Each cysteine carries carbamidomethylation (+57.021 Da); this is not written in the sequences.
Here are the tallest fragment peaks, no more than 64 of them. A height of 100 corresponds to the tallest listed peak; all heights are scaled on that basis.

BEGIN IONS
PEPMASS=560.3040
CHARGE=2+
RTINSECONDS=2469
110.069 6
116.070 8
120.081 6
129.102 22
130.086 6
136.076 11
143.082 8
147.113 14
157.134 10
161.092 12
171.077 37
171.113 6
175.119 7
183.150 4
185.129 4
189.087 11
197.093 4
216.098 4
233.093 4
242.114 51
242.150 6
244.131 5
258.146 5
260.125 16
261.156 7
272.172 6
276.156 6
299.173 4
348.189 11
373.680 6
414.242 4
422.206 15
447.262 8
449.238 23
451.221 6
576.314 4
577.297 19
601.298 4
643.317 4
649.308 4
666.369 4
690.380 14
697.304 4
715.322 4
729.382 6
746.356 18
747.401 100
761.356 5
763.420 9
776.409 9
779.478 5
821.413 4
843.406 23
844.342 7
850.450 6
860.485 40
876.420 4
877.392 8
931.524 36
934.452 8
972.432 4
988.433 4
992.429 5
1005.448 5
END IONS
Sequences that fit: {"STALGIQTSNK": "99%"}
Elemental formula: C46H82N14O18 | Calculated monoisotopic mass: 1118.5932 Da | Precursor mass error: +0.3 ppm | Explained intensity: 62% | Bond coverage: 9 of 10 | Measured neutral mass: 1118.593 Da | Order taken from the database: S1-T2
Peak annotations: y7+ 747.401, b3-H2O+ 242.114, y8+ 860.485, b2-H2O+ 171.077, y9+ 931.524, y4+ 449.238, y1-H2O+ 129.102, y5+ 577.297, b3+ 260.125, y1+ 147.113, y6+ 690.380, a2+ 161.092, b2+ 189.087, y3+ 348.189, AL-CO internal 157.134, y2+ 261.156, IQ internal 242.150, y1-NH3+ 130.086, LG internal 171.113, y2-NH3+ 244.131, GIQ internal 299.173, AL internal 185.129

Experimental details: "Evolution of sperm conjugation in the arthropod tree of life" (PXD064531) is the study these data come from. Recorded for this sample: organism: Cuerna striata; material: spermatostyles (pooled from several males); extract: SDS-PAGE gel slice, in-gel tryptic digest; fraction: gel slice 3. The protease here was trypsin. These spectra were measured on Orbitrap Fusion Lumos.